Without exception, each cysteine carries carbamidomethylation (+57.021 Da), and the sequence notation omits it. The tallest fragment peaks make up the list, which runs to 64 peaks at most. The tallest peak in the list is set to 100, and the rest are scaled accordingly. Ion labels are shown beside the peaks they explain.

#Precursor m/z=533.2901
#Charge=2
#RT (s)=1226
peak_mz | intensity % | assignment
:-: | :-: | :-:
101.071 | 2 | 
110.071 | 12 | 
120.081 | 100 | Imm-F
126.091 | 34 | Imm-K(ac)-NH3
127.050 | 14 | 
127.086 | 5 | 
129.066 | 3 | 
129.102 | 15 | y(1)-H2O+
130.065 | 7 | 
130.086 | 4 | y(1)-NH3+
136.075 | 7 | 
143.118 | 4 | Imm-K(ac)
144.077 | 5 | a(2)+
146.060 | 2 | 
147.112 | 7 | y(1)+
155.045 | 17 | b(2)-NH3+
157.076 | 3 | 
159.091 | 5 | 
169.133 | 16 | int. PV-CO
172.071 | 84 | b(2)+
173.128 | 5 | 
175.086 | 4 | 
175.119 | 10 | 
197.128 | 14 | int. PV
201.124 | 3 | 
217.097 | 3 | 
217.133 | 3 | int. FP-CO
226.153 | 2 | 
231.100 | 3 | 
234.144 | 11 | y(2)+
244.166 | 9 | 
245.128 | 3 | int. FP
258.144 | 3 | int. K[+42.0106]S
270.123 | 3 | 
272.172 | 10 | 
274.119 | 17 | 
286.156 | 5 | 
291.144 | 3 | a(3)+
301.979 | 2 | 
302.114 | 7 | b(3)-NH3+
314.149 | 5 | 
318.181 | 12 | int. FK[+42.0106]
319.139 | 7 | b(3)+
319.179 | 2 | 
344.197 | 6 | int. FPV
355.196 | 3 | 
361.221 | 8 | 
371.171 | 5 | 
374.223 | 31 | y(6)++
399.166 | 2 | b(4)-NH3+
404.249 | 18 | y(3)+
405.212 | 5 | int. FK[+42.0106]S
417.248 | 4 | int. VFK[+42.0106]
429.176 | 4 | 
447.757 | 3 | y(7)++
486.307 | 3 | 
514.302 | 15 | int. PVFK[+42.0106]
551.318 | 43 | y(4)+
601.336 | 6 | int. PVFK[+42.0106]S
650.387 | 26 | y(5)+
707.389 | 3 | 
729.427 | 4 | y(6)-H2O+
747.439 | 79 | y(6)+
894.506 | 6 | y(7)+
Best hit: GNFPVFK[+42.0106]SK
Probability correct: 99%
Next best: none in contention
Modifications: acetylation on K7; Calculated mass: 1064.5655 Da; Share of listed intensity explained: 78%; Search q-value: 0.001; Protein's organism: Streptomyces coelicolor

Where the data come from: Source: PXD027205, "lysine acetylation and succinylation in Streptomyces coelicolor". Taxonomy: Streptomyces coelicolor. Digestion: trypsin. Tandem mass spectra were obtained on Q Exactive HF-X by means of HCD fragmentation.